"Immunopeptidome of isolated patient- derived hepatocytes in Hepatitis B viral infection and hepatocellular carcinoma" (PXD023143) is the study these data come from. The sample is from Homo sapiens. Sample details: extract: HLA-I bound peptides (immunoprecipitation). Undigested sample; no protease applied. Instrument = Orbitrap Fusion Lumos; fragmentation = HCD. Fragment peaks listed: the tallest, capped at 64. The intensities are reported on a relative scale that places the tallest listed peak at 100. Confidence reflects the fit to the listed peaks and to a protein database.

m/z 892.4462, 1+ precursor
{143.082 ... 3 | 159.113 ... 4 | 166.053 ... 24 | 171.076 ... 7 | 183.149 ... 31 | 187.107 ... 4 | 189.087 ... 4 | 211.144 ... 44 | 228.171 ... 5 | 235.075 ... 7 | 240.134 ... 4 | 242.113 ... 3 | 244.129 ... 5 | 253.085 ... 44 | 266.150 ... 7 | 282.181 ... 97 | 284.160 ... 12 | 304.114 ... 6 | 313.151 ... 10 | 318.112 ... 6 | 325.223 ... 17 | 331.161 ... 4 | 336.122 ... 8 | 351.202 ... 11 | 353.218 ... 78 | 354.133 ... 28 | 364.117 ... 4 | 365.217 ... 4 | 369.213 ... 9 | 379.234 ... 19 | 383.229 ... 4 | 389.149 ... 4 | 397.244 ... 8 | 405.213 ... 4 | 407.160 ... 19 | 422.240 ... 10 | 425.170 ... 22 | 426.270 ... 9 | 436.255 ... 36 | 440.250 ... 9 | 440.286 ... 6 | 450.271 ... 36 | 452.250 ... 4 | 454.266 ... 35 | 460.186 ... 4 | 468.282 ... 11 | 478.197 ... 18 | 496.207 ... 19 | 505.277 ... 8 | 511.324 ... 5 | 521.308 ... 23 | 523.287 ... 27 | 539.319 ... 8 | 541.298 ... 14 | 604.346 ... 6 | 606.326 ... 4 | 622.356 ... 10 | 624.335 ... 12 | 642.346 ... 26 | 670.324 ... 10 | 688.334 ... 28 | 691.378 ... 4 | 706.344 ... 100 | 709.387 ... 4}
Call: SVPLAATSM[Oxidation] [99%]
Formula: C37H65N9O14S
Calculated mass: 891.4372 Da
Cleavages seen: 7 of 8
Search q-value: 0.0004
Protein: OCIA domain-containing protein 1 (OCIAD1, Q9NX40)
Protein positions: 47-55
Taxon: Homo sapiens
Neutral mass: 891.439 Da
Order not shown by the fragments: S1-V2
Ions assigned: 143.082 = int AA, 159.113 = a2, 166.053 = y1, 183.149 = int PL-CO, 187.107 = b2, 189.087 = y2-CH4SO, 211.144 = int PL, 235.075 = y2-H2O, 244.129 = int AAT, 253.085 = y2, 282.181 = int PLA, 284.160 = b3, 331.161 = int AATS, 336.122 = y3-H2O, 353.218 = int PLAA, 354.133 = y3, 379.234 = b4-H2O, 397.244 = b4, 407.160 = y4-H2O, 425.170 = y4, 440.286 = a5, 450.271 = b5-H2O, 454.266 = int PLAAT, 468.282 = b5, 478.197 = y5-H2O, 496.207 = y5, 511.324 = a6, 521.308 = b6-H2O, 539.319 = b6, 541.298 = int PLAATS, 622.356 = b7-H2O, 642.346 = y7-CH4SO, 688.334 = y7-H2O, 706.344 = y7, 709.387 = b8-H2O